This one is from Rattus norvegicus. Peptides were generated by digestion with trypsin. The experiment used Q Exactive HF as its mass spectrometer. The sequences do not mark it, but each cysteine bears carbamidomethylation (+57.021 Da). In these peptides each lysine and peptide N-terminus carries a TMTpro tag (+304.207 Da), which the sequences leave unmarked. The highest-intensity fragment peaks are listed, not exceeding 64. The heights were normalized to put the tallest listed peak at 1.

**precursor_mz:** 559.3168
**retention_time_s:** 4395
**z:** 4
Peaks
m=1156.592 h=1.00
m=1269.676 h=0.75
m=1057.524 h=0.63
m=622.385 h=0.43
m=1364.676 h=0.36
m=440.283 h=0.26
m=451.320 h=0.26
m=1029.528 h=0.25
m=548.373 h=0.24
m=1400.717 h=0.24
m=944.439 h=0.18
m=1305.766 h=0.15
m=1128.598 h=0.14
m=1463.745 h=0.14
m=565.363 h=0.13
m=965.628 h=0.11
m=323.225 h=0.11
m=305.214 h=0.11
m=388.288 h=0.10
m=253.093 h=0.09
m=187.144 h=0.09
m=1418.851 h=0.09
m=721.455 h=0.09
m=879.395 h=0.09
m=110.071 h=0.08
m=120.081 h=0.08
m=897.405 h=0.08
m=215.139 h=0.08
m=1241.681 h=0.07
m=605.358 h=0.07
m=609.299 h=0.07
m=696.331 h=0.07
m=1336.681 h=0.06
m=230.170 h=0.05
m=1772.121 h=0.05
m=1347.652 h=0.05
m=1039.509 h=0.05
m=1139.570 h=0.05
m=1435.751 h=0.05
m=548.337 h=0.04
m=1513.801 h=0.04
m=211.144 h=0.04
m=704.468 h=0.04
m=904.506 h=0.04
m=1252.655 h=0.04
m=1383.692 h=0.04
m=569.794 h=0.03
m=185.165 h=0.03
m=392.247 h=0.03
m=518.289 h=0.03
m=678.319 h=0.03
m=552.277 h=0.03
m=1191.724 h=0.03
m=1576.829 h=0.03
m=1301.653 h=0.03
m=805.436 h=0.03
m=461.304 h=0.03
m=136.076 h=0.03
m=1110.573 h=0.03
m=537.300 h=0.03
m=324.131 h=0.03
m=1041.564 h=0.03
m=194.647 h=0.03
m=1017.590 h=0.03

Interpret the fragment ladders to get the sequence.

The precursor's neutral mass is 2233.238 Da, given m/z 559.3168 and charge 4+.

In the y series, reading runs from the C-terminus and begins at water plus a proton (19.018):
y1 451.320: +432.302 = K(+304.21)
y2 565.363: +114.043 = N
y3 622.385: +57.022 = G
y4 721.455: +99.070 = V
Interval from the last y ion to the full peptide (MH+): 1512.79 = a gap that this step does not resolve

Here is the b series, read from the N-terminus and starting from a proton (1.007):
b? 944.439: +943.432 = a gap that this step does not resolve
b? 1057.524: +113.085 = L/I
b? 1156.592: +99.068 = V
b? 1269.676: +113.084 = L/I
b? 1400.717: +131.041 = M
b? 1513.801: +113.084 = L/I

Sequence with mass gaps: [gap 943.432]LVLMLVGNK. Mass does not tell L from I, so L stands for either.

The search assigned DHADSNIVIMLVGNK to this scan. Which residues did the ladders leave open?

943.432 = [+304.2071]-DHADSN (calculated 943.432)
Total: 2233.239 Da calculated, 2233.238 Da from the precursor.

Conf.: 0.99
Assignments: 110.071 = imm. H, 305.214 = whole tag, 324.131 = internal HAD, 392.247 = a1, 451.320 = y1, 548.337 = y2-NH3, 565.363 = y2, 569.794 = b8-H2O²⁺, 605.358 = y3-NH3, 622.385 = y3, 721.455 = y4, 944.439 = b6, 1029.528 = a7, 1039.509 = b7-H2O, 1057.524 = b7, 1128.598 = a8, 1139.570 = b8-NH3, 1156.592 = b8, 1241.681 = a9, 1252.655 = b9-NH3, 1269.676 = b9, 1383.692 = b10-NH3, 1400.717 = b10, 1513.801 = b11